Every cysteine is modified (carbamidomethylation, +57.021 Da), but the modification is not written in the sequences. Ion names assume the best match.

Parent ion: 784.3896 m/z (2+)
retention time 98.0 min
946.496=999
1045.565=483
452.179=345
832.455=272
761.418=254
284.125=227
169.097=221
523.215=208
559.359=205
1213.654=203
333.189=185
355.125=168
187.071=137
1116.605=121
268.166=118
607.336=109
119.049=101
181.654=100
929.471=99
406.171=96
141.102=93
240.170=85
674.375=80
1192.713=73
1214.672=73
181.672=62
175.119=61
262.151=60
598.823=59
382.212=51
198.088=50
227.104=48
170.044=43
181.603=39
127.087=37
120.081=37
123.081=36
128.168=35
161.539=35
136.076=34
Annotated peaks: 175.119: y1 +R | 262.151: y2 +S | 333.189: y3 +A | 559.359: y5 +LI | 761.418: y7 +SD | 832.455: y8 +A | 946.496: y9 +N | 1045.565: y10 +V | 1116.605: y11 +A | 1213.654: y12 +P | 607.336: y12²⁺ | 355.125: b4 | 452.179: b5 +P | 523.215: b6 +A | 929.471: y9-NH3 | 598.823: y12-NH3²⁺ | 198.088: a3 | 141.102: int PA-CO | 169.097: int PA | 187.071: int GE | 227.104: int EP | 268.166: int PAV | 284.125: int GEP | 382.212: int PAVN
Assignment: (-17.03)-QGGEPAVNASDLIASR
Probability correct: 99%
Formula: C65H106N20O25; Cleavages seen: 10 of 15; Protein: 3-hydroxyisobutyryl-CoA hydrolase (echA9, O53419); Position in protein: 246-261; Taxon: Mycobacterium tuberculosis; Neutral mass: 1566.765 Da; Stretches of unproven order: Q1-E4, S10-D11

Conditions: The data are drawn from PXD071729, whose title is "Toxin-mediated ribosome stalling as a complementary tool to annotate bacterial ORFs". organism=Mycobacterium tuberculosis H37Rv. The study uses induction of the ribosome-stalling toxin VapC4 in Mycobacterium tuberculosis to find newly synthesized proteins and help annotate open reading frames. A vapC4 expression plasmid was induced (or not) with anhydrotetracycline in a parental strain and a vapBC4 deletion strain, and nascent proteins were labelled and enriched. enzyme=trypsin. MS instrument: Orbitrap Eclipse.